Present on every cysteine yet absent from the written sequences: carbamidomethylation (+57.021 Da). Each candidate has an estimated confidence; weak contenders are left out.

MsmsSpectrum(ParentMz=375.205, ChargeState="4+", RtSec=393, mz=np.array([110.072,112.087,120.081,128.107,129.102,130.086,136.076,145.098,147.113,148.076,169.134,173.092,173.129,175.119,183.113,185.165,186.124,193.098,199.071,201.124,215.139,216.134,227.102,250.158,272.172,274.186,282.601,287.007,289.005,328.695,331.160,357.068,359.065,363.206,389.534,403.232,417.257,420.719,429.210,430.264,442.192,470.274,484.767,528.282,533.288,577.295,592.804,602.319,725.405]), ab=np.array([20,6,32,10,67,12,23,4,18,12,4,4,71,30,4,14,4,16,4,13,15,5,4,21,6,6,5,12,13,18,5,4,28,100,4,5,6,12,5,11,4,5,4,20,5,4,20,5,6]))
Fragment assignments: 112.087 immonium R-NH3, 173.129 a2, 175.119 y1, 183.113 b2-H2O, 201.124 b2, 216.134 int SK, 227.102 int PE, 250.158 y4²⁺, 272.172 y2, 331.160 int SKD, 363.206 y6²⁺, 420.719 y7²⁺, 484.767 y8²⁺, 528.282 y9²⁺, 592.804 y10²⁺, 725.405 y6
Putative peptide: TVIESKDPEARPR (99%)
Calculated mass: 1496.7947 Da
Bond coverage: 9 of 12
Source protein: DNA-directed RNA polymerase subunit beta' (rpoC, Q1D7U2)
Location: 1051-1063
Species: Myxococcus xanthus
Observed mass: 1496.791 Da
Order taken from the database: T1-V2, P8-E9, A10-R11

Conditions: The sample was sourced from Myxococcus xanthus DK 1622. Sample conditions: strain: DK1622 derivative. Proteolysis: trypsin. Spectra were acquired on Q Exactive.